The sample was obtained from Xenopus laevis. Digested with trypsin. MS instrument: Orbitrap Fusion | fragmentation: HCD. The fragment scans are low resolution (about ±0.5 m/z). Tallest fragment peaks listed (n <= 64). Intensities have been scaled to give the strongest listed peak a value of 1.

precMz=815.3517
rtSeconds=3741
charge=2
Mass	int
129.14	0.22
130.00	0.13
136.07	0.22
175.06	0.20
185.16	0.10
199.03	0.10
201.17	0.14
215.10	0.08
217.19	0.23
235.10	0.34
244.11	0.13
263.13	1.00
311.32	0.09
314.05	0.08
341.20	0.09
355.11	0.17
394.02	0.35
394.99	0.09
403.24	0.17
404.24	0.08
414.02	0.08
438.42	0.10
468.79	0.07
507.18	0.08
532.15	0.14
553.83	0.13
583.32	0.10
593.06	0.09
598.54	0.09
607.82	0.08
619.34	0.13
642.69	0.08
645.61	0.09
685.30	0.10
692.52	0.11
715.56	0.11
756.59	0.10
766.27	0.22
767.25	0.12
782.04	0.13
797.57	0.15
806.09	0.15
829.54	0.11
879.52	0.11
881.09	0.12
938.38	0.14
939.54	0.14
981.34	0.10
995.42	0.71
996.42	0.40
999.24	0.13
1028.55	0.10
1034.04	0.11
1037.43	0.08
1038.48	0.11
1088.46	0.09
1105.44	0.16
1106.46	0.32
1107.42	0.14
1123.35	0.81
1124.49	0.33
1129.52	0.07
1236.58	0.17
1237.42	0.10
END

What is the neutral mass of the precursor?
Mass (neutral) 1628.689 Da, computed as (m/z − 1.00728) × 2.

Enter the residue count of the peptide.
15 amino acid residues.

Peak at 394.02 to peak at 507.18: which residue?
Here the gap is 113.16, a match for leucine or isoleucine (L/I) with its residue mass of 113.08.

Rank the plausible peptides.
1. DFMIQGGDFSEGNGR 0.99

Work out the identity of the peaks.
175.06 y1; 403.24 y4; 532.15 y5; 619.34 y6; 766.27 y7; 938.38 y9; 995.42 y10; 1123.35 y11; 1236.58 y12; 263.13 b2; 394.02 b3; 507.18 b4; 215.10 y2-17; 1105.44 y11-18; 1106.46 y11-17; 235.10 a2; 394.99 b3 iso1; 767.25 y7 iso1; 996.42 y10 iso1; 1107.42 y11-17 iso1; 1124.49 y11 iso1; 1237.42 y12 iso1